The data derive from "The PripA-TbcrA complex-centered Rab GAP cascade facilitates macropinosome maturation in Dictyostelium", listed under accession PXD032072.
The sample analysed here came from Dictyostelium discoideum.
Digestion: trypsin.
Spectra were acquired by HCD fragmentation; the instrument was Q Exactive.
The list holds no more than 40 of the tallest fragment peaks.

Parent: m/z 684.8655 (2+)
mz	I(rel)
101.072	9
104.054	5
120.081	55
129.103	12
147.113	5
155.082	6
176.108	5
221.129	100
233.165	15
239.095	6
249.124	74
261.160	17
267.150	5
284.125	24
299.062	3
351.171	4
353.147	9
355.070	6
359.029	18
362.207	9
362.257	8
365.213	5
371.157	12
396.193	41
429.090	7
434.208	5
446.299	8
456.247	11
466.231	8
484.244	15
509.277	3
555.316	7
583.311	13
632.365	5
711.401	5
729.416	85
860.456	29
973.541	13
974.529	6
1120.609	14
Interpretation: TFFLMPGESLVK [high]
Modified residues: none | Chemical formula: C65H101N13O17S | Monoisotopic mass: 1367.7159 Da | Precursor error: +0.4 ppm | Share of listed intensity explained: 82% | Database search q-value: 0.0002 | Source protein: Major vault protein beta (mvpB, P54659) | Residues: 316-327 | Organism: Dictyostelium discoideum | Order taken from the database: T1-F2, G7-E8, S9-V11
Fragment ions: imm(M) at 104.054, imm(F) at 120.081, y1-18 at 129.103, y1 at 147.113, PG internal at 155.082, a2 at 221.129, FL-28 internal at 233.165, b2 at 249.124, FL internal at 261.160, PGE internal at 284.125, y7^2 at 365.213, PGES internal at 371.157, b3 at 396.193, y4 at 446.299, PGESL internal at 484.244, b4 at 509.277, PGESLV internal at 583.311, y6 at 632.365, y7-18 at 711.401, y7 at 729.416, y8 at 860.456, y9 at 973.541, y10 at 1120.609